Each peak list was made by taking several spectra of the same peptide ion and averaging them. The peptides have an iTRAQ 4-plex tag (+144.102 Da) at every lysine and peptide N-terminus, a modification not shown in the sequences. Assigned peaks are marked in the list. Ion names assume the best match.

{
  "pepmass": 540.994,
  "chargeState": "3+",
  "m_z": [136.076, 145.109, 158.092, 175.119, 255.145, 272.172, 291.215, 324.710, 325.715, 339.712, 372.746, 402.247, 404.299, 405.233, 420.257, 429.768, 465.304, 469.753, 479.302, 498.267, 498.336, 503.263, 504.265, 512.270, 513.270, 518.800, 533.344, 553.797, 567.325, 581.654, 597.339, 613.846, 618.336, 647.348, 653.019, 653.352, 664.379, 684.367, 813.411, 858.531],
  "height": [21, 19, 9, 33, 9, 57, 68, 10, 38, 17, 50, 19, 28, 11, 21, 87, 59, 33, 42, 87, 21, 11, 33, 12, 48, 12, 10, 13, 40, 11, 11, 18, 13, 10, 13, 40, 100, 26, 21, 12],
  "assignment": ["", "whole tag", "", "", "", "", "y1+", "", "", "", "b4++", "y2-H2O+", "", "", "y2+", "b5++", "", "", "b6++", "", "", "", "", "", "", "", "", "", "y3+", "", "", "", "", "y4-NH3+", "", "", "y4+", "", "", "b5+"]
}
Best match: LVKDNVPFEK - confident, 99%
Calculated monoisotopic mass: 1619.9612 Da; Matched intensity: 39%; Order taken from the database: L1-D4

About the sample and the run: Derived from Plasmodium falciparum. The method of fragmentation was HCD.